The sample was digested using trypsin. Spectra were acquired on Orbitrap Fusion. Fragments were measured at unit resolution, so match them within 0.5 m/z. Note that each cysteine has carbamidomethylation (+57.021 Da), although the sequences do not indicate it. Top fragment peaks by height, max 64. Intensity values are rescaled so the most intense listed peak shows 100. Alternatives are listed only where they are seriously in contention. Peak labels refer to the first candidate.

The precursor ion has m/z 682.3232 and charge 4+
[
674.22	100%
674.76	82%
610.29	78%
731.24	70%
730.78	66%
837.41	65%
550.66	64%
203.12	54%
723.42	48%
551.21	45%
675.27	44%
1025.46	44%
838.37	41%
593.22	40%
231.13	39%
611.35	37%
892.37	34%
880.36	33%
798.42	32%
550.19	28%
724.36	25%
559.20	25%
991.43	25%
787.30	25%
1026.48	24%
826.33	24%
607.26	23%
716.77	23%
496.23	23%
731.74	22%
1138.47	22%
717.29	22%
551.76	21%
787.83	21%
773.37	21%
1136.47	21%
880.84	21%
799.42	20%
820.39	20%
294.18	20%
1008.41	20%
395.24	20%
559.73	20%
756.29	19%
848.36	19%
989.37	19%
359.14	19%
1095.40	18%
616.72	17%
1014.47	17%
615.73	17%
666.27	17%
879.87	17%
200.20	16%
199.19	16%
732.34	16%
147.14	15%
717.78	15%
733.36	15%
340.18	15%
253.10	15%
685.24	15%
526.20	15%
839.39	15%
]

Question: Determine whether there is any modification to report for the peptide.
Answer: No, none to report.

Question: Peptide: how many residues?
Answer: The peptide has 23 residues.

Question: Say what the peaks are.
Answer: 147.14: y1 +K, 294.18: y2 +F, 395.24: y3 +T, 496.23: y4 +T, 610.29: y5 +N, 723.42: y6 +I, 837.41: y7 +N, 1025.46: y9 +GM, 231.13: b2 +TE, 359.14: b3 +Q, 593.22: b5 +YA, 1095.40: b9, 616.72: b10^2+ +H, 674.22: b11^2+ +D, 731.24: b12^2+ +L, 787.30: b13^2+ +L, 880.36: b15^2+ +QG, 820.39: y7-NH3, 1008.41: y9-NH3, 1136.47: y10-NH3, 203.12: a2, 773.37: a7, 611.35: y5 isotope, 724.36: y6 isotope, 838.37: y7 isotope, 1026.48: y9 isotope

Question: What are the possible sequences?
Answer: TEQYAAHMYHDLLQGMNINTTFK, probability 99%

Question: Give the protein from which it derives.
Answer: Glycosyl transferase, family 9 (Tery_0610, Q118M0), residues 123 to 145.